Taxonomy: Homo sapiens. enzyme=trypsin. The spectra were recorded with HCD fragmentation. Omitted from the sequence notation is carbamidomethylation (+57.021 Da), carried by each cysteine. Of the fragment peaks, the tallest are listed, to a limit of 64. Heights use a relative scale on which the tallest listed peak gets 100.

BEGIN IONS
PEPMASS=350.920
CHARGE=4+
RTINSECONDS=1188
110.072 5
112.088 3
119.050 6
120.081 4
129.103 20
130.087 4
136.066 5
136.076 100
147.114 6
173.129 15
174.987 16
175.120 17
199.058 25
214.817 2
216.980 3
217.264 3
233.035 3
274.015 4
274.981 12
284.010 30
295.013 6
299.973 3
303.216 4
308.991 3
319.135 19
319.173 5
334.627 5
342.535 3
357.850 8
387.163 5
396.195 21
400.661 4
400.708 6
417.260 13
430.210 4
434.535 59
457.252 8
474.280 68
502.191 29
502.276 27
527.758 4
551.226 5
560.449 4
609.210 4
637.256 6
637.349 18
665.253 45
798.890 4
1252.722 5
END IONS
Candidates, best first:
1. VDDRDYYGNKR (firm, 99%)
Mods: none; Elemental formula: C59H89N19O21; Matched intensity: 54%; Bonds covered: 9 of 10; Protein match: DNA-directed RNA polymerase III subunit RPC2 (POLR3B, Q9NW08); Position in protein: 351-361; Protein's organism: Homo sapiens; Measured neutral mass: 1399.651 Da; Order not fixed by the main ion series: R4-D5
Peaks accounted for: 175.12: y1+, 303.22: y2+, 417.26: y3+, 474.28: y4+, 637.35: y5+, 319.17: y5++, 400.71: y6++, 357.85: y8+++, 396.20: y9+++, 434.54: y10+++, 457.25: y4-NH3+, 527.76: y8-NH3++, 387.16: internal DDR, 502.19: internal DDRD, 112.09: imm(R-NH3), 136.08: imm(Y)